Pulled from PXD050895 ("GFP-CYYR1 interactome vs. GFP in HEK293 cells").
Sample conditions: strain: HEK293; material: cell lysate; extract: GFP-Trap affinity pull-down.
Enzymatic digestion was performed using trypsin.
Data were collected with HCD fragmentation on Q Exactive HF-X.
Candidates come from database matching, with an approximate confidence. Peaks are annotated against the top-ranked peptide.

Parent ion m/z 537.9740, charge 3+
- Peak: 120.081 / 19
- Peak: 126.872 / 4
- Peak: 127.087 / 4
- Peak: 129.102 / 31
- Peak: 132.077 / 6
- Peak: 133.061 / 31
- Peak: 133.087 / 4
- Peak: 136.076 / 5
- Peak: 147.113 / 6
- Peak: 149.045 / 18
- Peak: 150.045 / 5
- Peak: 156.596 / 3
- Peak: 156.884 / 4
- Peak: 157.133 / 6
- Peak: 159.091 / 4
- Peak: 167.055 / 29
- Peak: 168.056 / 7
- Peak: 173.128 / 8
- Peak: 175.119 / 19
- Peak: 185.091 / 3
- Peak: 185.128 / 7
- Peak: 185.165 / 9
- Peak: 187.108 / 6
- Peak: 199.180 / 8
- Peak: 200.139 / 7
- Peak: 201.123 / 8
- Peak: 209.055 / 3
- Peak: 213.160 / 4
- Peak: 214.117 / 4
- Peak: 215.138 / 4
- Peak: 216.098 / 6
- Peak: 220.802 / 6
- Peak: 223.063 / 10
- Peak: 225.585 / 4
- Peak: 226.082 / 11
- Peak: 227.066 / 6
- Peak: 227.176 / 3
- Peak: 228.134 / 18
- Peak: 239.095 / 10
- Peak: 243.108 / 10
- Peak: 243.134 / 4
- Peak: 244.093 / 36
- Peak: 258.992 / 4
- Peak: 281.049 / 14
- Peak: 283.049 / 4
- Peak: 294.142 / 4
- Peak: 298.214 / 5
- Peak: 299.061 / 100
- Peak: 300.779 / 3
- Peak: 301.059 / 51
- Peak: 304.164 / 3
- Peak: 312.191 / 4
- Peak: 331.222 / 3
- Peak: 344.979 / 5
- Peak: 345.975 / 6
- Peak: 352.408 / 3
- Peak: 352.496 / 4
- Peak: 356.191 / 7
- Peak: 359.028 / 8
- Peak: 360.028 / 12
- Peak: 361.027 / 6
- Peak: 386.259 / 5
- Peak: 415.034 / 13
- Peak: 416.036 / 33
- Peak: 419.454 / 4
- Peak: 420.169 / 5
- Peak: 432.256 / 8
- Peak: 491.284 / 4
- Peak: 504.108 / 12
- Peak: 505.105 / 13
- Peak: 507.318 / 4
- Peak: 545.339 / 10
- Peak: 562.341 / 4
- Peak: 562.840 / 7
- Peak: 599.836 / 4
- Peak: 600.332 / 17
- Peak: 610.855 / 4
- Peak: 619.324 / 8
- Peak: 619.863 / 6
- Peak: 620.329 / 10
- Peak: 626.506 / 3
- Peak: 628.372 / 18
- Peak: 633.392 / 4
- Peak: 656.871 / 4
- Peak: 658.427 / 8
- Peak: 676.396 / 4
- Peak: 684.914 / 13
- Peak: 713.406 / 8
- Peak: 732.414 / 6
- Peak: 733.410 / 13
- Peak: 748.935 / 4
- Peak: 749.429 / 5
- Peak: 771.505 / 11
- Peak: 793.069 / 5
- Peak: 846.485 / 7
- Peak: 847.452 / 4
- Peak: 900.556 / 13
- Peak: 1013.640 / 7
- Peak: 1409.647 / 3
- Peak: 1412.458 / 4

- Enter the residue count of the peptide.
  Its length is 13 residues.

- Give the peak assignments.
  175.119 [y_1+] | 216.098 [a_2+] | 226.082 [b_2-H2O+] | 227.066 [b_2-NH3+] | 244.093 [b_2+] | 304.164 [y_2+] | 356.191 [internal QIN] | 386.259 [y_6++] | 432.256 [y_3+] | 507.318 [y_8++] | 545.339 [y_4+] | 562.341 [y_9-H2O++] | 562.840 [y_9-NH3++] | 619.863 [y_10-NH3++] | 628.372 [y_10++] | 658.427 [y_5+] | 676.396 [y_11-NH3++] | 684.914 [y_11++] | 748.935 [y_12++] | 771.505 [y_6+] | 900.556 [y_7+] | 1013.640 [y_8+]

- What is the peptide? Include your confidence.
  DQINQLELLLKER
Confidence in the match: 99%

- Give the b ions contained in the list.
  b2.